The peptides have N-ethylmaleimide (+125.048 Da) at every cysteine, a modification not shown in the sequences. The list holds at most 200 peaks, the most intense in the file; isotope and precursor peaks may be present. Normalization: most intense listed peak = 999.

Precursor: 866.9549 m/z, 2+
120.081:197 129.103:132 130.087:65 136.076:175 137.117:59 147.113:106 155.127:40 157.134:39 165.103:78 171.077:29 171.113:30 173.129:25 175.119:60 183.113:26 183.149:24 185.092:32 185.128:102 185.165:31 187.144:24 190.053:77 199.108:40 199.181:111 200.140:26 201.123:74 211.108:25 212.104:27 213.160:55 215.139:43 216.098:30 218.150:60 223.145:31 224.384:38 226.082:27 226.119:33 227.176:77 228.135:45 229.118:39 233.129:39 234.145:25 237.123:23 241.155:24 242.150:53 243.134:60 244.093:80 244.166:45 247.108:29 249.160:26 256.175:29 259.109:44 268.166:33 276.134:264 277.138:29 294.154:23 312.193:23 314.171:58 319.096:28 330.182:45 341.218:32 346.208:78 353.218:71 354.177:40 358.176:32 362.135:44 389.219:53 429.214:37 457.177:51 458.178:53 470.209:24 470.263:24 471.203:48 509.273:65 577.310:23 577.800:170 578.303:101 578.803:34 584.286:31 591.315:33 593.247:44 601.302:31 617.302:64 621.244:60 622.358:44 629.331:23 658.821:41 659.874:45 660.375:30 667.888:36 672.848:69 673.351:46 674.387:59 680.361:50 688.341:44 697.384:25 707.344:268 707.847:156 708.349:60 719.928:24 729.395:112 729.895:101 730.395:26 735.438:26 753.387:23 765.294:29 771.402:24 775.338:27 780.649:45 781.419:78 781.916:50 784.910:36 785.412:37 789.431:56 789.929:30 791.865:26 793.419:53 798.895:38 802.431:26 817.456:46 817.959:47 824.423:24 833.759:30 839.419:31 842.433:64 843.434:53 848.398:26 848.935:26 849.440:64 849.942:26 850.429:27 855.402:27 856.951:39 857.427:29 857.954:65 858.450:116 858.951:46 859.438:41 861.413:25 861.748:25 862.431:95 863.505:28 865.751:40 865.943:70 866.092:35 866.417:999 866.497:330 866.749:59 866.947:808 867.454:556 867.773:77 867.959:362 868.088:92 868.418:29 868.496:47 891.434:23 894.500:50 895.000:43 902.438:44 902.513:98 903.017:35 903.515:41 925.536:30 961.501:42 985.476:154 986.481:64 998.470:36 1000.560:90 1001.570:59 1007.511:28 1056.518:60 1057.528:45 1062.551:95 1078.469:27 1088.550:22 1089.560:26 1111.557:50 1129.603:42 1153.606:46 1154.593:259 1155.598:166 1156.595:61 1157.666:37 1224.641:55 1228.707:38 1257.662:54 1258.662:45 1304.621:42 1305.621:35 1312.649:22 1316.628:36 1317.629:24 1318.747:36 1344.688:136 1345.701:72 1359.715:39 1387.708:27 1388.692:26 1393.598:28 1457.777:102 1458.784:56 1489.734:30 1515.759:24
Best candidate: FQLSGAEHQLLYGAAK - 99%
Modifications: none | Calculated monoisotopic mass: 1731.8944 Da | Matched intensity: 23% | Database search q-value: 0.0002 | Protein's organism: Drosophila melanogaster | Residues the ladder does not order: G5-A6, G13-A14
Explained peaks:
147.113,y1
218.150,y2
346.208,y4
509.273,y5
622.358,y6
735.438,y7
863.505,y8
1000.560,y9
1129.603,y10
1257.662,y12
629.331,y12^2
1344.688,y13
672.848,y13^2
1457.777,y14
729.395,y14^2
793.419,y15^2
276.134,b2
389.219,b3
998.470,b9
1111.557,b10
1224.641,b11
1387.708,b12
1515.759,b14
129.103,y1-H2O
130.087,y1-NH3
200.140,y2-H2O
201.123,y2-NH3
259.109,b2-NH3
1359.715,a12
857.954,p-H2O^2
858.450,p-NH3^2
216.098,int SGA
120.081,imm. F
136.076,imm. Y
277.138,b2 13C
673.351,y13^2 13C
729.895,y14^2 13C
730.395,y14^2 13C2
858.951,p-NH3^2 13C
1001.570,y9 13C
1258.662,y12 13C
1345.701,y13 13C
1458.784,y14 13C

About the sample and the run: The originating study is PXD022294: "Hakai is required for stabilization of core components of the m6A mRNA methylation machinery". This sample is of Drosophila melanogaster origin. Recorded for this sample: strain: S2R+; material: cells; silac mix: Hakai knockdown (heavy) vs lacZ control knockdown (light), forward. Protein cleavage by trypsin. The instrument in this experiment was Q Exactive Plus; ions were fragmented by HCD.